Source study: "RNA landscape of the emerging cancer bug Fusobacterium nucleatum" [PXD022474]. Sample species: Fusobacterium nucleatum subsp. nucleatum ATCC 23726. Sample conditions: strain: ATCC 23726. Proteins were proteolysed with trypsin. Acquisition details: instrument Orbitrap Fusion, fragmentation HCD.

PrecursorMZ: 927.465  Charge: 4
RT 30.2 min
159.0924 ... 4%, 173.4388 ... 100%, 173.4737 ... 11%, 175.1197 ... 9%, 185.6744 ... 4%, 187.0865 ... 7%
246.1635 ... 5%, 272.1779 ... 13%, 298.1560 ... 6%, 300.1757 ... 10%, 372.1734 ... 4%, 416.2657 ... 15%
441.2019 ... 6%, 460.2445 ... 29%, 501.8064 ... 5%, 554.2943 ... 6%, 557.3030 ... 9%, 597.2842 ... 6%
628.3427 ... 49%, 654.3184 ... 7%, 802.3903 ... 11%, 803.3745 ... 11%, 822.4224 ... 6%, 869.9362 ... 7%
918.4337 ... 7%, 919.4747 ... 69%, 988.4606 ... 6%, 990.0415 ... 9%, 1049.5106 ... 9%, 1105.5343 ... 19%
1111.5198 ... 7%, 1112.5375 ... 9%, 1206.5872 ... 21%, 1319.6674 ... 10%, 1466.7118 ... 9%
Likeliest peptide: LWKENPDLDLNKDGVIQYVM(ox)LTGEPGHPDAVAR
Match confidence: fairly high, 90%
Runners-up: none
Modified residues: oxidation on M20 | Formula: C164H256N44O52S | Calculated mass: 3705.8461 Da | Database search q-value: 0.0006 | Species: Fusobacterium nucleatum | Measured neutral mass: 3705.831 Da | Residues whose order the peaks leave open: L1-W2, K3-E4, N5-D9, L10-V19, G23-E24, G26-H27, P28-D29, A30-A32
Fragment ions:
159.0924	immonium W
175.1197	y1+
272.1779	a2+
300.1757	b2+
416.2657	y4+
441.2019	int PDLD
460.2445	y9++
557.3030	b4+
628.3427	y6+
654.3184	b5-NH3+
822.4224	y8+
919.4747	y9+
1105.5343	y11+
1111.5198	b9+
1112.5375	y21-NH3++
1206.5872	y12+
1319.6674	y13+
1466.7118	y14+